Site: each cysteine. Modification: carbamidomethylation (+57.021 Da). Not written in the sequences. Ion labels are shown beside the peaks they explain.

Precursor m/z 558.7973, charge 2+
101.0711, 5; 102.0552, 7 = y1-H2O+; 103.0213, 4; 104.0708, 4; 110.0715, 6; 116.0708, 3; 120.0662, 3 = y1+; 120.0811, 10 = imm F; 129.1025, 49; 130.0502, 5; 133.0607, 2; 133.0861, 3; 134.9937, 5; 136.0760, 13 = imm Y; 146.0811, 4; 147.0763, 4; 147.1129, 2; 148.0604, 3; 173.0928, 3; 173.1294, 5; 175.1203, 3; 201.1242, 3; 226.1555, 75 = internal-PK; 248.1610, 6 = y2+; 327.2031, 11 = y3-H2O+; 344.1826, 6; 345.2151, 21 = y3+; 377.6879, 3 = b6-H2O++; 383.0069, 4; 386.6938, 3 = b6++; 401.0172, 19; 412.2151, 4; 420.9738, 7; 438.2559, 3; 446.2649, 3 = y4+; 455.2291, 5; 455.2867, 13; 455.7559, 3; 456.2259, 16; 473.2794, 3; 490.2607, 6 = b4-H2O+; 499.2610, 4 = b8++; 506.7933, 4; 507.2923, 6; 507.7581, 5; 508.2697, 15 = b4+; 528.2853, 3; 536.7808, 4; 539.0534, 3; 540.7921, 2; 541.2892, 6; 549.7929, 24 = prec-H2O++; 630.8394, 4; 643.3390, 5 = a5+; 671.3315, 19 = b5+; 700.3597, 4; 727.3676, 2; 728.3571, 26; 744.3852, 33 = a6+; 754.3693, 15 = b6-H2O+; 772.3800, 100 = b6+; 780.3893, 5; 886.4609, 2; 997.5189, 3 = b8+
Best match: RGFFYTPKT - secure, 98%
Molecular formula: C54H77N13O13
Theoretical neutral mass: 1115.5764 Da
Error: +3.3 ppm
Explained intensity: 58%
Bond coverage: 5 of 8
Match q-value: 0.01
Precursor neutral mass: 1115.580 Da
Order taken from the database: R1-F4

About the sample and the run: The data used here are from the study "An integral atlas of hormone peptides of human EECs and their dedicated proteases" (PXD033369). The sample derives from Homo sapiens. No protease step here; the peptides were measured undigested. Acquisition instrument: Orbitrap Exploris 480.